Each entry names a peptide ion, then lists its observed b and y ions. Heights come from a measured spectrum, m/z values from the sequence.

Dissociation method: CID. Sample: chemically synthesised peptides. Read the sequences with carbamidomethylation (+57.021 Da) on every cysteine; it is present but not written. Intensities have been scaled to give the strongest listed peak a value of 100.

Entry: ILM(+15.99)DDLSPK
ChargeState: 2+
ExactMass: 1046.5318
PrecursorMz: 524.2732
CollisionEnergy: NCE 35
mass_to_charge: [147.113,227.175,244.166,280.158,331.198,374.211,411.189,444.282,467.731,489.238,559.309,604.265,674.336,717.349,804.381,821.371,901.434,934.455]
intensity: [1,22,10,1,14,10,16,11,41,3,5,9,32,7,7,100,1,9]
annotation: ["y1","b2","y2","y5^2+","y3","b3","y7^2+","y4","y8^2+","b4","y5","b5","y6","b6","b7","y7","b8","y8"]

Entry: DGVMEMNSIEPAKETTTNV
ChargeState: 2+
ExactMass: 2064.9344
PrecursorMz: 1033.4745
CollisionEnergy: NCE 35
mass_to_charge: [333.177,403.165,434.225,532.207,535.272,545.275,645.333,663.248,664.315,701.821,702.354,767.875,777.291,792.410,816.866,832.396,863.447,864.323,867.390,917.914,947.450,960.500,974.935,975.961,977.407,1089.542,1106.449,1202.626,1203.502,1274.539,1289.658,1402.634,1403.701,1531.677,1534.742,1632.724,1663.784,1733.772,1794.825,1834.820,1948.863,1950.915]
intensity: [3,1,3,3,2,1,2,4,3,1,1,1,4,12,6,2,3,6,3,4,2,100,10,42,15,61,36,9,6,7,10,4,12,10,5,12,2,9,1,4,1,1]
annotation: ["y3","b4","y4","b5","y5","y10^2+","y12^2+","b6","y6","b13^2+","y13^2+","y14^2+","b7","y7","b15^2+","y15^2+","y8","b8","b16^2+","b17^2+","y17^2+","y9","b18^2+","y18^2+","b9","y10","b10","y11","b11","b12","y12","b13","y13","b14","y14","b15","y15","b16","y16","b17","b18","y18"]

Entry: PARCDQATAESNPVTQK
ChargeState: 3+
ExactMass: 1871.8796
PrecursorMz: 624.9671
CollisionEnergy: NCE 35
mass_to_charge: [275.171,286.674,300.632,325.198,343.695,364.661,376.219,387.211,400.179,450.703,451.733,475.287,485.229,486.222,487.251,537.775,550.743,572.340,573.293,594.259,600.256,637.323,651.281,686.383,699.807,728.314,749.341,773.415,799.352,852.902,863.894,888.421,900.399,902.458,971.436,973.495,1074.543,1100.479,1145.580,1187.511,1273.638,1301.554,1388.665]
intensity: [5,4,17,7,3,14,39,4,34,47,8,5,6,43,12,15,72,100,28,55,30,5,39,49,7,16,33,91,37,2,22,3,13,75,11,52,21,5,4,2,1,2,1]
annotation: ["y2","y5^2+","b5^2+","b3","y6^2+","b6^2+","y3","y7^2+","b7^2+","b8^2+","y8^2+","y4","b4","b9^2+","y9^2+","y10^2+","b10^2+","y5","y11^2+","b11^2+","b5","y12^2+","b12^2+","y6","b13^2+","b6","b14^2+","y7","b7","y15^2+","b16^2+","y16^2+","b8","y8","b9","y9","y10","b10","y11","b11","y12","b12","y13"]

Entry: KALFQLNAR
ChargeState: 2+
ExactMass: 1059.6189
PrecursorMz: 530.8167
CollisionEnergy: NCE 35
mass_to_charge: [175.119,200.139,246.156,301.174,313.223,360.199,374.709,408.242,431.251,460.292,473.283,588.350,601.342,701.434,748.410,815.477,861.494,886.515,932.531]
intensity: [4,8,5,1,8,16,3,1,2,18,31,5,48,6,84,2,83,4,100]
annotation: ["y1","b2","y2","y5^2+","b3","y3","y6^2+","b7^2+","y7^2+","b4","y4","b5","y5","b6","y6","b7","y7","b8","y8"]

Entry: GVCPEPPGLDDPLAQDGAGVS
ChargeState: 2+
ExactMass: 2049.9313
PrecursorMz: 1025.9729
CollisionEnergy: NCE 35
mass_to_charge: [317.128,390.198,505.225,543.223,633.284,640.276,704.321,737.329,794.350,817.405,907.434,914.458,1137.488,1144.512,1234.541,1257.596,1314.617,1347.625,1411.670,1418.662,1508.723,1546.721,1661.748,1718.769,1734.818,1789.806,1846.828]
intensity: [7,1,1,44,4,8,12,6,6,1,17,14,16,7,1,4,2,17,4,10,100,13,4,3,4,3,1]
annotation: ["b3","y5","y6","b5","y7","b6","y8","b7","b8","y9","b9","y10","b11","y12","b12","y13","y14","b13","y15","b14","y16","b15","b16","b17","y18","b18","b19"]

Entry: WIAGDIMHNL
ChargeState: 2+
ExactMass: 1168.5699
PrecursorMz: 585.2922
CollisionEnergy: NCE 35
mass_to_charge: [246.145,300.171,314.168,371.208,383.204,400.192,428.229,462.723,492.253,514.244,519.745,543.256,627.328,656.340,742.355,787.381,799.377,870.414,924.440,983.498,1038.483]
intensity: [1,24,1,7,5,1,1,2,1,6,14,4,6,3,3,2,15,100,3,3,2]
annotation: ["y2","b2","y5^2+","b3","y3","y7^2+","b4","b8^2+","y9^2+","y4","b9^2+","b5","y5","b6","y6","b7","y7","y8","b8","y9","b9"]

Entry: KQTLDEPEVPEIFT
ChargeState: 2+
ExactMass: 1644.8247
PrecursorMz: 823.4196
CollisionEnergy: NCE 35
mass_to_charge: [257.161,267.134,358.208,380.218,406.711,471.232,471.293,509.261,520.767,569.293,586.320,606.313,633.814,690.356,705.382,715.362,763.891,812.415,834.424,931.477,941.457,1040.526,1060.520,1137.579,1175.547,1266.621,1288.631,1379.705,1389.678,1526.774]
intensity: [1,3,1,1,1,1,1,1,1,1,5,60,5,19,4,23,46,2,1,19,6,100,3,1,1,6,1,16,1,1]
annotation: ["b2","y2","b3","y3","b7^2+","b8^2+","b4","y4","b9^2+","b10^2+","b5","y5","b11^2+","b12^2+","y6","b6","b13^2+","b7","y7","y8","b8","b9","y9","b10","y10","b11","y11","b12","y12","b13"]